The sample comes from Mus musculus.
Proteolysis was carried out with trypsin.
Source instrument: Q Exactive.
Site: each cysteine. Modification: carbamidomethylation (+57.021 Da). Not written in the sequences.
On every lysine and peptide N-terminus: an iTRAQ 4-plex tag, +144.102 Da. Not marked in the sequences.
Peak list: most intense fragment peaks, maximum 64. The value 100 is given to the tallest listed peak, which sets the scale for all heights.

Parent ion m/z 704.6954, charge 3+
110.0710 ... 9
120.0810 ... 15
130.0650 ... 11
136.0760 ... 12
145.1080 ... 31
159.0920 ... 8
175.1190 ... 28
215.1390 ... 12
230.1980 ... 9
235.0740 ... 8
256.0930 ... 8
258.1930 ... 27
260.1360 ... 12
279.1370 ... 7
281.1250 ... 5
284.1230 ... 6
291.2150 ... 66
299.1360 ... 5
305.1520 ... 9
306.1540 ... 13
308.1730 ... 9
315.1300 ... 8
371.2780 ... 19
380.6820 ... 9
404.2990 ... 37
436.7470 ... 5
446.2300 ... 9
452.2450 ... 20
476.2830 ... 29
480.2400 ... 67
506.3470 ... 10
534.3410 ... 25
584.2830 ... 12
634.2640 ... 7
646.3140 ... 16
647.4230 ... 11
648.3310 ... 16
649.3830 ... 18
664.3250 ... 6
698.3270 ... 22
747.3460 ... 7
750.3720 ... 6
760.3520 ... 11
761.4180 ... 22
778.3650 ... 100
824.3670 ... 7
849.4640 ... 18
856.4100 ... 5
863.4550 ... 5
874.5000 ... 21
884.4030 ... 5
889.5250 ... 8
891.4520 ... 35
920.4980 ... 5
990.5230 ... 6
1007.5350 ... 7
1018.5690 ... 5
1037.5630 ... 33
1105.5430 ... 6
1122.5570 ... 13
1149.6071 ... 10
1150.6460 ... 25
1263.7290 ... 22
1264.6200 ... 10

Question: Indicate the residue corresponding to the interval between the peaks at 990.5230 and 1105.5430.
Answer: Peak-to-peak difference 115.0200; matches aspartate (D), residue mass 115.0269.

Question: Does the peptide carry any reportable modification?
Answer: No, none.

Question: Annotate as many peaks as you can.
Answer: 120.08 imm F; 145.11 cleaved tag; 281.13 int. PSN-H2O; 291.22 y1; 299.14 int. PSN; 315.13 int. AEN; 404.30 y2; 452.25 a3; 480.24 b3; 646.31 b5-H2O; 649.38 y4; 664.33 b5; 750.37 a6; 760.35 b6-H2O; 778.37 b6; 849.46 y6; 863.46 a7; 891.45 b7; 920.50 y7; 990.52 b8; 1007.54 y8; 1105.54 b9; 1122.56 y9

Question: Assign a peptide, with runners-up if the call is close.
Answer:
1. MGFPSNIVDSAAENMIK [confident]

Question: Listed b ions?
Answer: b3, b5, b6, b7, b8 and b9.

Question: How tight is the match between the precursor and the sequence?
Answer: Since the calculated m/z is 704.6951, the error works out to +0.4 ppm.